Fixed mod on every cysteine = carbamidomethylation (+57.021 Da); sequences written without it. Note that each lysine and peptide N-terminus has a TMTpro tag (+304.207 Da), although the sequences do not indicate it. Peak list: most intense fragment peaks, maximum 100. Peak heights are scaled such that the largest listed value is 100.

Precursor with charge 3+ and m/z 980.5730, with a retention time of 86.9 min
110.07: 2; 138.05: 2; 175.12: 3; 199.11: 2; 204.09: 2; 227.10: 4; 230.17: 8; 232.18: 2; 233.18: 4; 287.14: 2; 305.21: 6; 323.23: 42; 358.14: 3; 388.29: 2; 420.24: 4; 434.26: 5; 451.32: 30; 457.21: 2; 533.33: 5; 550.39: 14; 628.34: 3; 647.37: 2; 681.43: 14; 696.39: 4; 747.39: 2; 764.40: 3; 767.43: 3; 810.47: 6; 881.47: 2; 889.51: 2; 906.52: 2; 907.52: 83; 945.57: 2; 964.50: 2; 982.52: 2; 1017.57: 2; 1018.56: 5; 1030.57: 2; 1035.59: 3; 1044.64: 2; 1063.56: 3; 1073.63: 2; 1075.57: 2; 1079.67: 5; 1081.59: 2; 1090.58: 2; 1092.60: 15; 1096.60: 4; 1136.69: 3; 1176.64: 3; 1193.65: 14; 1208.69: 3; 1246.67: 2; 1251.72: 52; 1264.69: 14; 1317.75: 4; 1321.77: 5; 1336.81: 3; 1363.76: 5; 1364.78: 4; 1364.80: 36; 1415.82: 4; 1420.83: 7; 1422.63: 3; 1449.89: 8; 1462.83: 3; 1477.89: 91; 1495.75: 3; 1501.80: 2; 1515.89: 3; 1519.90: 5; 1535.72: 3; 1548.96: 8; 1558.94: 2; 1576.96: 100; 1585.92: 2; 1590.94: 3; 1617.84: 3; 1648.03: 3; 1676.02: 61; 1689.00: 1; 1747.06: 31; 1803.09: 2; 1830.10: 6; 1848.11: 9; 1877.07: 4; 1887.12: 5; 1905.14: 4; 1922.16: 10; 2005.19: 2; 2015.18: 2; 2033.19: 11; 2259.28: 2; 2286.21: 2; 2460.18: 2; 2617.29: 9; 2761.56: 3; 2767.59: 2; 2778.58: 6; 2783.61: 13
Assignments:
* 451.32 = y1
* 550.39 = y2
* 681.43 = y3
* 810.47 = y4
* 907.52 = y5
* 1035.59 = y6
* 1092.60 = y7
* 1193.65 = y8
* 1264.69 = y9
* 1363.76 = y10
* 1462.83 = y11
* 1689.00 = y13
* 434.26 = b1
* 533.33 = b2
* 647.37 = b3
* 1079.67 = b4
* 1136.69 = b5
* 1251.72 = b6
* 1364.80 = b7
* 1477.89 = b8
* 1576.96 = b9
* 1676.02 = b10
* 1747.06 = b11
* 1848.11 = b12
* 1905.14 = b13
* 2033.19 = b14
* 2259.28 = b16
* 889.51 = y5-H2O
* 1017.57 = y6-H2O
* 1018.56 = y6-NH3
* 1075.57 = y7-NH3
* 1176.64 = y8-NH3
* 1246.67 = y9-H2O
* 1558.94 = b9-H2O
* 1830.10 = b12-H2O
* 1887.12 = b13-H2O
* 2015.18 = b14-H2O
* 1336.81 = a7
* 1449.89 = a8
* 1548.96 = a9
* 1648.03 = a10
* 2005.19 = a14
* 199.11 = int PE-CO
* 227.10 = int PE
* 287.14 = int TGQ
* 358.14 = int PEM
* 457.21 = int PEMV
* 305.21 = whole tag
Peptide call: EVNKGDILVVATGQPEMVK
Confidence in the match: very strong, 99%
Alternatives: none
Precursor error: -0.4 ppm
Explained intensity: 76%
Cleavages seen: 18 of 18
Measured neutral mass: 2938.697 Da
Stretches of unproven order: none

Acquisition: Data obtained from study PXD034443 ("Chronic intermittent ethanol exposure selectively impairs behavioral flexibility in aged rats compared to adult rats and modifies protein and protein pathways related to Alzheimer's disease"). Origin (species): Rattus norvegicus. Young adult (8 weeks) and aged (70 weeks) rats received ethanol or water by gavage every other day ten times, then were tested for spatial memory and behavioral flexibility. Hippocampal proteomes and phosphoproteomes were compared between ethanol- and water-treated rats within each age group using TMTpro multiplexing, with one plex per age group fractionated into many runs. The sample: material: hippocampus; time: young adult (8 weeks old at start); tmt mix: ethanol gavage and water gavage rats; fraction: 6. Protein digestion was performed with trypsin. Mass spectrometer used: Q Exactive HF.